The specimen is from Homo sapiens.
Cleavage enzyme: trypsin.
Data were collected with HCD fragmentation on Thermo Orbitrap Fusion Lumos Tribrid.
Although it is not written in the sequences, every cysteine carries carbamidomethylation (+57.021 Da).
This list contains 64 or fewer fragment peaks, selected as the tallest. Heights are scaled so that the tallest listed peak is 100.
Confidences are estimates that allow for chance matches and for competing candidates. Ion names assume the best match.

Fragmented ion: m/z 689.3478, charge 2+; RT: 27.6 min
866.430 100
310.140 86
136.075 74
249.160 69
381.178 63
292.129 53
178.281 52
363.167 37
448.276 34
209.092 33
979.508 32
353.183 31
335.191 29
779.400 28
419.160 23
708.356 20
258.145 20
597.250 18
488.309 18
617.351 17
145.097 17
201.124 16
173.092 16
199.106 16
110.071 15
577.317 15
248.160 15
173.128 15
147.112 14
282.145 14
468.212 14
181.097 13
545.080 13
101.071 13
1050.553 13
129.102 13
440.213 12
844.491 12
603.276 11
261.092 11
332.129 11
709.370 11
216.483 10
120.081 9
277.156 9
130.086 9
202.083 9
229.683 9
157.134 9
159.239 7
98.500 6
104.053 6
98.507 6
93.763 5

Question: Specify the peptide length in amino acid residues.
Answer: The peptide is 13 residues long.

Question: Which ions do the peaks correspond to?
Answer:
y1 +K	147.112
y2 +T	248.160
y3 +S	335.191
y4 +L	448.276
y5 +E	577.317
y6 +M	708.356
y7 +A	779.400
y8 +S	866.430
y9 +I	979.508
y10 +A	1050.553
y1-H2O	129.102
y1-NH3	130.086
b2-H2O	209.092
b3-H2O	310.140
b4-H2O	381.178
a2	199.106
int. TA-CO	145.097
int. TA	173.092
int. IS-CO	173.128
int. IS	201.124
int. ME	261.092
int. SAME	419.160
imm M	104.053

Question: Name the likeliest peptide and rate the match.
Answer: EPTAISAMELSTK
Reliability: 0.99

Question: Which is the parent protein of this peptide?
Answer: Semaphorin-3A (SEMA3A, Q14563), residues 485 to 497.

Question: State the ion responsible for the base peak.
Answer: The peak at m/z 866.430 belongs to y8, i.e. the last 8 residues (SAMELSTK), charge 1+.

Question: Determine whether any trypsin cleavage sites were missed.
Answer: None.

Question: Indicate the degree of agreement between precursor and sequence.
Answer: The calculated value is m/z 689.3501, and the resulting error is -3.4 ppm.